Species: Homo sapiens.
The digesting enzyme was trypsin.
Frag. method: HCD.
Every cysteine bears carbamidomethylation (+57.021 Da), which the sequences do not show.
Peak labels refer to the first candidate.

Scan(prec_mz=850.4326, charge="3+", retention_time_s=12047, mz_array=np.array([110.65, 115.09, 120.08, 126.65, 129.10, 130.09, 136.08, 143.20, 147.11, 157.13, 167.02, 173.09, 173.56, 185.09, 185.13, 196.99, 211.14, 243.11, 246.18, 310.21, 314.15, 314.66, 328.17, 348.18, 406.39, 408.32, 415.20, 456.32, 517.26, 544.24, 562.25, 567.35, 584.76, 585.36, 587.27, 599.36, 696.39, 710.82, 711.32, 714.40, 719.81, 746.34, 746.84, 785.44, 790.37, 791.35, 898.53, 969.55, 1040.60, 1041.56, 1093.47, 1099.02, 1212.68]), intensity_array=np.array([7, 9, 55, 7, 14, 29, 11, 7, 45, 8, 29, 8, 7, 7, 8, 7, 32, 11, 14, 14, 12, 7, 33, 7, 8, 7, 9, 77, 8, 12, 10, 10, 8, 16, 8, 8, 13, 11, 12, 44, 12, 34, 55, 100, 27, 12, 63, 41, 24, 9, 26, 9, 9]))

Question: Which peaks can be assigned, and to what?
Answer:
| m/z | ion |
|---|---|
| 120.08 | F immonium |
| 129.10 | y1-H2O |
| 130.09 | y1-NH3 |
| 147.11 | y1 |
| 157.13 | internal AL-CO |
| 173.09 | internal AT |
| 185.09 | internal SP |
| 185.13 | internal AL |
| 211.14 | internal PL |
| 243.11 | b3 |
| 246.18 | y2 |
| 310.21 | internal PLV |
| 314.15 | b4 |
| 415.20 | b5 |
| 456.32 | y4 |
| 544.24 | b6-H2O |
| 562.25 | b6 |
| 567.35 | y5-H2O |
| 585.36 | y5 |
| 696.39 | y6-H2O |
| 714.40 | y6 |
| 785.44 | y7 |
| 790.37 | b8 |
| 898.53 | y8 |
| 969.55 | y9 |
| 1040.60 | y10 |
| 1093.47 | b11 |
| 1212.68 | y12 |

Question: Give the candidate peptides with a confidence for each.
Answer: GQGATFVETDSPFTAAALAEEPLVK (almost certain, 99%)

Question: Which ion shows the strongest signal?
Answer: The signal at m/z 785.44 is annotated y7: the last 7 residues (AEEPLVK), charge 1+.